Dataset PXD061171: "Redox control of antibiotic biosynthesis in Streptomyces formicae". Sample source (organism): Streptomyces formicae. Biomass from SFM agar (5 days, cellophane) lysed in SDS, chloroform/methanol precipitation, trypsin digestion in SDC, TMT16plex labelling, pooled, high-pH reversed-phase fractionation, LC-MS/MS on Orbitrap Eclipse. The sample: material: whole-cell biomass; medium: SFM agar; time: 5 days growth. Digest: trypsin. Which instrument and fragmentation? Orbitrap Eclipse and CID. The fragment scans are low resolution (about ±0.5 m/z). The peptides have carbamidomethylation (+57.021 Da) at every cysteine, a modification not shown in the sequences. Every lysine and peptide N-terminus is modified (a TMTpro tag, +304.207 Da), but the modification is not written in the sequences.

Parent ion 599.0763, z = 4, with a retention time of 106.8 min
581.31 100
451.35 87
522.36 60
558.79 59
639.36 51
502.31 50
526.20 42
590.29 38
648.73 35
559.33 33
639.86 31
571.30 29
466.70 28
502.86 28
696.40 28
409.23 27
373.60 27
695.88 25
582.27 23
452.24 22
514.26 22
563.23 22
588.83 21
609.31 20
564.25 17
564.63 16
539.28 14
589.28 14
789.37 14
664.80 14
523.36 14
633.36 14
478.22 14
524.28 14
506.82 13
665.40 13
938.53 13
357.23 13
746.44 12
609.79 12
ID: GVGDLADAITESFGSFAK (confident)
Modifications: only the fixed ones | Molecular formula: C95[13C]14H171N21[15N]4O34 | Intensity explained: 36% | Cleavages seen: 8 of 17 | Taxon: Streptomyces formicae | Precursor neutral mass: 2392.276 Da | Peptide ends: one end was not made by the enzyme | Order taken from the database: G1-G3, A6-A8, E11-F16
Assignments:
451.35,y1
452.24,y1 isotope
522.36,y2
523.36,y2 isotope
558.79,b9++
588.83,y8++
609.31,b10++
633.36,b4
639.36,y9++
695.88,y10++
746.44,b5
789.37,y12++ or a6
938.53,y15++